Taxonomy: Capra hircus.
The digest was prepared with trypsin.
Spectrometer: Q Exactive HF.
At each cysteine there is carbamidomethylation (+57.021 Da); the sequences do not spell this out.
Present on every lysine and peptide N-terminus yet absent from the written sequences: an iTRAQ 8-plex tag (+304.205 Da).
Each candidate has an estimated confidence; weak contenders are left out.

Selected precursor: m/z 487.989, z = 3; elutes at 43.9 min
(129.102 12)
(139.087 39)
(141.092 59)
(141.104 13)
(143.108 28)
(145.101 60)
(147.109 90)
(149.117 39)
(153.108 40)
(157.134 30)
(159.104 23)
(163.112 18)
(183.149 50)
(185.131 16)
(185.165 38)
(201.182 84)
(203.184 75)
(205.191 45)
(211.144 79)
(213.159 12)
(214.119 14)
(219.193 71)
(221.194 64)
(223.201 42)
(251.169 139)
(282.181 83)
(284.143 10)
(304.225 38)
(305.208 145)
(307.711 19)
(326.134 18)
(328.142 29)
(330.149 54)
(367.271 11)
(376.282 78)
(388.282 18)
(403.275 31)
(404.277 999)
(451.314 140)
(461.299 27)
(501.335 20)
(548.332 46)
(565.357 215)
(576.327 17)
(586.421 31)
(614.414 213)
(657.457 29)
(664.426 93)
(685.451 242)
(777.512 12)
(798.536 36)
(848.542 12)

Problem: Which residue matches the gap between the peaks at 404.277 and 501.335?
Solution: The gap comes to 97.058. The residue that fits is proline (P), residue mass 97.053.

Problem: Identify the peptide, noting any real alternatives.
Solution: VPLAIVNK
Confidence: 99%

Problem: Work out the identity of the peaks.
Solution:
404.277 b1
685.451 b4
565.357 y2
614.414 b3
305.208 tag ion
451.314 y1
664.426 y3
282.181 internal-PLA
211.144 internal-PL
376.282 a1
183.149 internal-PL-28
548.332 y2-17
185.165 internal-IV-28
798.536 b5
586.421 a3
657.457 a4
501.335 b2
214.119 internal-VN
213.159 internal-IV
777.512 y4
848.542 y5

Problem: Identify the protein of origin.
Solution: Cytoplasmic dynein 1 heavy chain 1 (DYNC1H1, A0A452FYL3), residues 759 to 766 (shared; other genes: 1).

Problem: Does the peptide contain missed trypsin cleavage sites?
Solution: Zero missed sites.